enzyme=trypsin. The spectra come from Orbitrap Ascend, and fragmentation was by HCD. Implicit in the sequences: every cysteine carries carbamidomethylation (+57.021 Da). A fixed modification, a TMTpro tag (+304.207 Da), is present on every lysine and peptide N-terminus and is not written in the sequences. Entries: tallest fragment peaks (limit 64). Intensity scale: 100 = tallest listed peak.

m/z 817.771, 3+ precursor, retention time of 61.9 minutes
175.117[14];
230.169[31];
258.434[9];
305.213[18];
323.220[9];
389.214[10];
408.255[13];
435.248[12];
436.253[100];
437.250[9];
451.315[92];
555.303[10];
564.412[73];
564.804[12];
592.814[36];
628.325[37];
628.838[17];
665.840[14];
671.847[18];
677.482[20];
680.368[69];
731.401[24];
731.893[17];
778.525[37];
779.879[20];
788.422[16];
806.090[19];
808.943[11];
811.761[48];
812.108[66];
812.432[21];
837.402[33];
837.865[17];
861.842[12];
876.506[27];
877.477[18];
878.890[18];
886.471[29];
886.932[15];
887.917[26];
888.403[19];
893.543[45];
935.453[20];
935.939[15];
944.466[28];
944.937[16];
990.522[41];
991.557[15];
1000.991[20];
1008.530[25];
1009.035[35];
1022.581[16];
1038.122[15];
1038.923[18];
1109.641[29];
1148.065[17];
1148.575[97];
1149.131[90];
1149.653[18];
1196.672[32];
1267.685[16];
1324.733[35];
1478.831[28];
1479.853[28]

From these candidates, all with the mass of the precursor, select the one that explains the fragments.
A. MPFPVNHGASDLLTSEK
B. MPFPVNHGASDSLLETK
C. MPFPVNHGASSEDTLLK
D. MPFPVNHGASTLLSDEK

It's C: MPFPVNHGASSEDTLLK.

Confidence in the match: 99%
Ions assigned:
m/z 436.253: b1
m/z 451.315: y1
m/z 564.412: y2
m/z 680.368: b3
m/z 812.108: precursor-NH3+++
m/z 811.761: precursor-H2O+++
m/z 893.543: y5
m/z 990.522: b6
m/z 628.325: b9++
m/z 778.525: y4
m/z 592.814: b8++
m/z 1009.035: y16++ iso1
m/z 1324.733: y10
m/z 837.402: b13++
m/z 1196.672: y8
m/z 1109.641: y7
m/z 886.471: y14++
m/z 944.466: b15++
m/z 876.506: b5
m/z 887.917: b14++
m/z 1008.530: y16++
m/z 731.401: y11++
m/z 779.879: b12++
m/z 677.482: y3
m/z 1000.991: b16++
m/z 935.453: b15-H2O++
m/z 305.213: intact tag
m/z 877.477: y14-H2O++
m/z 671.847: b10++
m/z 788.422: y12++
m/z 1022.581: y6
m/z 1267.685: y9
m/z 935.939: b15-NH3++
m/z 408.255: a1
m/z 555.303: b7-H2O++